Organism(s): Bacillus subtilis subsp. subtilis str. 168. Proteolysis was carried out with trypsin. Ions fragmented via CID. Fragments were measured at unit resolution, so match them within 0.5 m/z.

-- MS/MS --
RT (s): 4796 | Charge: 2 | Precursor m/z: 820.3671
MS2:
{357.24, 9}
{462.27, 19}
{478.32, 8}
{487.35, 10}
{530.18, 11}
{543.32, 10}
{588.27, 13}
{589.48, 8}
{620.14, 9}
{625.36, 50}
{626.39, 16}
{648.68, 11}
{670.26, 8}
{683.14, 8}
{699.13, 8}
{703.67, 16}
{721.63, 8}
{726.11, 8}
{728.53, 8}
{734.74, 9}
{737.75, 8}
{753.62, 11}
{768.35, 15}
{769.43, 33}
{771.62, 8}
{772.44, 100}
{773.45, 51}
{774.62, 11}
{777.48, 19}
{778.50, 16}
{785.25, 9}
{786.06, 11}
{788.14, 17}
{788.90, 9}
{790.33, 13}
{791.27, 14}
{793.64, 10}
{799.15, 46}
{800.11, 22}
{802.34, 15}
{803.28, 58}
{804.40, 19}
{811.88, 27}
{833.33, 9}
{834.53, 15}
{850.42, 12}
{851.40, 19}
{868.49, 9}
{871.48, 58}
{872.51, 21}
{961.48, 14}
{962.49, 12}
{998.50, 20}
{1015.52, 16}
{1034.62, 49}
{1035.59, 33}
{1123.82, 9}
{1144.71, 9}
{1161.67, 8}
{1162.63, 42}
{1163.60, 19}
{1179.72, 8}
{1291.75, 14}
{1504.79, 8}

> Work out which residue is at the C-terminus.
Lysine (K).

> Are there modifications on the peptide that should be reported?
No, nothing to report.

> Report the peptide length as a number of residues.
The peptide is 13 residues long.

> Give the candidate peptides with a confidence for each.
FSNEQYVFYEADK
Conf.: 99%
Not ruled out: none

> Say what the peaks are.
y6+ at 772.44, y7+ at 871.48, y6+ M+1 at 773.45, y5+ at 625.36, y8+ at 1034.62, y9+ at 1162.63, y8+ M+1 at 1035.59, b6+ at 769.43, y7+ M+1 at 872.51, b8-NH3+ at 998.50, y9+ M+1 at 1163.60, b7-NH3+ at 851.40, y4+ at 462.27, b8+ at 1015.52, y11++ at 703.67, y5+ M+1 at 626.39, y10+ at 1291.75, b5-H2O+ at 588.27, b7-H2O+ at 850.42, b7+ at 868.49, b4+ at 478.32

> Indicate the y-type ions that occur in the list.
y4, y5, y6, y7, y8, y9, y10 and y11.

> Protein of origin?
Putative efflux system component YknX (yknX, O31710), residues 59 to 71.

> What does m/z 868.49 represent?
m/z 868.49 is identified as b7+, representing the first 7 residues (FSNEQYV), charge 1+.

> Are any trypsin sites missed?
Count: 0.